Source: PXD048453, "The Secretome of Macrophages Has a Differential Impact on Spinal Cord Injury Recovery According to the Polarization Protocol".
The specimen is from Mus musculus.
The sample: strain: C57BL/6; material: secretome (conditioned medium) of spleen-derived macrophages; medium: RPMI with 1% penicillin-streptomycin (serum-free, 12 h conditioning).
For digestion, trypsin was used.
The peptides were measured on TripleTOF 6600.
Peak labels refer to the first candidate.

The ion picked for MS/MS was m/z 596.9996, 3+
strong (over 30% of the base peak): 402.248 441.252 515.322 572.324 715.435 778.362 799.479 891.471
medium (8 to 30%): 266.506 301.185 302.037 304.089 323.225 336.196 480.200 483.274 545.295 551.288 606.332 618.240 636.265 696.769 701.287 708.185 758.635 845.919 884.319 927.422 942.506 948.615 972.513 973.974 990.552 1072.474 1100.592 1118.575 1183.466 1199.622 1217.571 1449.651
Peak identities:
301.185  y3 +PGK
402.248  y4 +T
572.324  y6 +LG
336.196  y7^2+ +V
799.479  y8 +Q
606.332  b5
778.362  b7 +GD
891.471  b8 +L
990.552  b9 +V
1118.575  b10 +Q
441.252  y5-18
972.513  b9-18
1100.592  b10-18
551.288  b10-17^2+
1199.622  b11-18
Proposed sequence: KYNSLGDLVQVLGTPGK (confidence 0.99)
Modifications: none; Precursor error: -0.7 ppm; Bond coverage: 8 of 16; Organism: Mus musculus; Observed mass: 1787.977 Da